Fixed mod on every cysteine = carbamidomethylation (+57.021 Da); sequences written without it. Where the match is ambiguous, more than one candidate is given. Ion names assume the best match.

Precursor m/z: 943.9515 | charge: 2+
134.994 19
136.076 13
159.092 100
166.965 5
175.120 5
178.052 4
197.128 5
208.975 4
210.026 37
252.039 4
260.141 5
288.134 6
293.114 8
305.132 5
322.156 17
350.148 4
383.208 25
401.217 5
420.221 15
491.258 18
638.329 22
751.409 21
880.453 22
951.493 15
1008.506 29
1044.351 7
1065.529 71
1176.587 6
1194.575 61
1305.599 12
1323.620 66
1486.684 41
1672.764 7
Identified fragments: y1 +R 175.120 | y4 +GST 420.221 | y5 +A 491.258 | y6 +F 638.329 | y7 +L 751.409 | y8 +E 880.453 | y9 +A 951.493 | y10 +G 1008.506 | y11 +G 1065.529 | y12 +E 1194.575 | y13 +E 1323.620 | y14 +Y 1486.684 | y15 +W 1672.764 | b3 +LTW 401.217 | y13-H2O 1305.599 | b2-H2O 197.128 | b3-H2O 383.208 | TW-CO internal 260.141 | TW internal 288.134 | YE internal 293.114 | WY-CO internal 322.156 | WY internal 350.148 | imm. Y 136.076 | imm. W 159.092
Sequence: LTWYEEGGAELFAGSTR
Confidence: 99%
Modifications: none
Chemical formula: C85H123N21O28
Calculated mass: 1885.8846 Da
Precursor error: +2.0 ppm
Bond coverage: 13 of 16
Measured neutral mass: 1885.888 Da
Order not shown by the fragments: L1-T2, G14-T16

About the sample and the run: Enzymatic digestion was performed using trypsin. Mass spectrometer Q Exactive HF, fragmentation HCD.